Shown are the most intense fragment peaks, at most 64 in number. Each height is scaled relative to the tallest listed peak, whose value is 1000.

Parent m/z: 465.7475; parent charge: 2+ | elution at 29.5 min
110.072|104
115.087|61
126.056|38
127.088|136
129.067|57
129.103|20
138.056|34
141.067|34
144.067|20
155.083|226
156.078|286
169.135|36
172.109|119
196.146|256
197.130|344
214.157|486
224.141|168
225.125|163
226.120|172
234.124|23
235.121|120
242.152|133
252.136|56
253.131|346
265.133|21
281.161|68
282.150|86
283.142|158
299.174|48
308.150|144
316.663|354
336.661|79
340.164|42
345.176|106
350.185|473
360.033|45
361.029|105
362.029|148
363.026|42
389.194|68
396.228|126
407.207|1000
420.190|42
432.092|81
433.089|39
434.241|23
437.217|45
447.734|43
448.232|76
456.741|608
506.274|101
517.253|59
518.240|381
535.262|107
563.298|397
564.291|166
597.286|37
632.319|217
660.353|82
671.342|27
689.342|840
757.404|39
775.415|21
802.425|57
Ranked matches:
* QLGPQGPPH (firm, 99%)
Modified residues: none | Chemical formula: C41H63N13O12 | Theoretical neutral mass: 929.4719 Da | Precursor mass error: +9.2 ppm | Matched intensity: 80% | Source protein: Gastrin (GAST, P01350) | Location: 59-67 | Organism: Homo sapiens | Residues the ladder does not order: none
Peak labels:
m/z 407.21: y4
m/z 689.34: y7
m/z 456.74: prec-H2O++
m/z 214.16: a2
m/z 350.19: y3
m/z 563.30: b6-H2O
m/z 518.24: y5-NH3
m/z 316.66: y6++
m/z 253.13: y2
m/z 156.08: y1
m/z 155.08: internal-GP
m/z 632.32: y6
m/z 226.12: internal-PQ
m/z 224.14: b2-H2O
m/z 225.13: b2-NH3
m/z 283.14: internal-GPQ
m/z 308.15: y6-NH3++
m/z 127.09: internal-GP-CO
m/z 242.15: b2
m/z 396.23: b4
m/z 235.12: y2-H2O
m/z 535.26: y5
m/z 345.18: y7++
m/z 110.07: immonium H
m/z 506.27: b5-H2O
m/z 282.15: b3-NH3
m/z 660.35: b7-H2O
m/z 336.66: y7-NH3++
m/z 281.16: b3-H2O
m/z 389.19: y4-H2O
m/z 802.43: y8
m/z 252.14: internal-GPP
m/z 299.17: b3
m/z 340.16: internal-GPQG
m/z 757.40: b8-H2O
m/z 775.42: b8

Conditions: The biological source of the sample is Homo sapiens. Peptide fragmentation: HCD.